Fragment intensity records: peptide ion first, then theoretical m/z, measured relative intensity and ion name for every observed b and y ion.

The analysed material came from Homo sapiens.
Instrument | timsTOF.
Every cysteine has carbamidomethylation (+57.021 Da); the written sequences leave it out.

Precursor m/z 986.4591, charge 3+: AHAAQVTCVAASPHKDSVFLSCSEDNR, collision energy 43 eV
479.236	92	b5
578.305	76	b6
701.338	96	b14(2+)
780.294	100	y6
915.949	56	b18(2+)
939.426	67	y16(2+)
989.484	28	b19(2+)
1080.526	30	b11
1140.013	97	y20(2+)
1190.536	78	y21(2+)

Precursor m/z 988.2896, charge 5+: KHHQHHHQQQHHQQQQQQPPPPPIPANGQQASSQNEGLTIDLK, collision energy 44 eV
488.308	49	y4
531.279	39	b4
589.356	56	y5
668.338	15	b5
702.440	52	y6
752.386	15	y14(2+)
888.504	16	y8
942.455	40	b7
1002.547	28	y9
1130.605	27	y10
1185.054	43	b18(2+)
1282.107	100	b20(2+)
1304.669	16	y12

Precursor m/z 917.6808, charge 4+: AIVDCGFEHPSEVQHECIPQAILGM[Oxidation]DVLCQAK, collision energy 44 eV
284.197	51	b3
346.208	79	y3
490.731	100	y8(2+)
506.239	80	y4
619.323	79	y5
718.392	56	y6
833.419	78	y7
853.883	65	b15(2+)
892.387	11	b8
916.957	78	y16(2+)
918.404	39	b16(2+)
980.454	55	y8
1029.446	51	b9
1037.475	43	y9
1050.008	69	y18(2+)
1054.962	57	b18(2+)
1150.559	41	y10
1203.036	9	b21(2+)
1259.578	36	b22(2+)
1263.644	34	y11
1344.631	43	b24(2+)

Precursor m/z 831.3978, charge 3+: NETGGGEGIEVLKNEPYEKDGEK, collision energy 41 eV
244.093	21	b2
333.177	36	y3
345.140	64	b3
402.162	33	b4
459.183	63	b5
483.232	83	y8(2+)
576.299	20	y5
604.775	62	y10(2+)
705.341	24	y6
774.899	47	y13(2+)
815.353	35	b9
868.405	35	y7
924.473	40	y16(2+)
944.396	12	b10
965.457	30	y8
988.994	46	y17(2+)
1017.505	32	y18(2+)
1046.016	47	y19(2+)
1074.526	100	y20(2+)
1125.050	26	y21(2+)
1208.543	12	y10

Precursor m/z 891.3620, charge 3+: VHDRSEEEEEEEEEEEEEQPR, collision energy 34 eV
272.172	8	y2
400.230	70	y3
685.279	84	b11(2+)
814.321	42	b13(2+)
878.843	54	b14(2+)
910.353	78	y14(2+)
916.401	100	y7
1045.443	22	y8

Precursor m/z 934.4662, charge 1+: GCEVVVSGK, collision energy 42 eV
390.235	100	y4
446.170	71	b4
489.303	73	y5
545.239	71	b5
731.339	61	b7